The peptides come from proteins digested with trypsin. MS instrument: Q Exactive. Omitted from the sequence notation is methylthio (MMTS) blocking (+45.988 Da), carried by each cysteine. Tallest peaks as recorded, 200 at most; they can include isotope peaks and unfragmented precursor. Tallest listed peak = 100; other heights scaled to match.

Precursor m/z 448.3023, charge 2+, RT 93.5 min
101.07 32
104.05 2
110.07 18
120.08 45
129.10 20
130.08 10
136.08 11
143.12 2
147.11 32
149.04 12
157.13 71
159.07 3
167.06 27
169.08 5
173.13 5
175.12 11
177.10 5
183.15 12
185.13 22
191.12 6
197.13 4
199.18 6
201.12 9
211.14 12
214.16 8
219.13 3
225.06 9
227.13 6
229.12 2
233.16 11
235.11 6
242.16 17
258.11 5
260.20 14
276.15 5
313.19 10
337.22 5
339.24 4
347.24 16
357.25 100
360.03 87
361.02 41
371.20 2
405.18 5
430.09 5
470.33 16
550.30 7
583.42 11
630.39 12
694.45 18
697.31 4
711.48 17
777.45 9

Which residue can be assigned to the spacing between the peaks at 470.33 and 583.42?
Between the peaks lies a gap of 113.09, matching leucine or isoleucine (L/I), for which the residue mass is 113.08.

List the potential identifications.
1. ALQIIPLK - high, 99%

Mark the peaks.
y1 at 147.11; y2 at 260.20; y3 at 357.25; y4 at 470.33; y5 at 583.42; y6 at 711.48; b3 at 313.19; y3-H2O at 339.24; y6-NH3 at 694.45; a2 at 157.13; Imm-Q at 101.07

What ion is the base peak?
The m/z 357.25 peak is y3, meaning the last 3 residues (PLK), charge 1+.

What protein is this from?
Inositol-1-monophosphatase (IMPA1, A0A8V0XJA5), residues 295 to 302.

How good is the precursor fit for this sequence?
Calc. m/z 448.3024, error -0.2 ppm.

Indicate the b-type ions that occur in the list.
b3.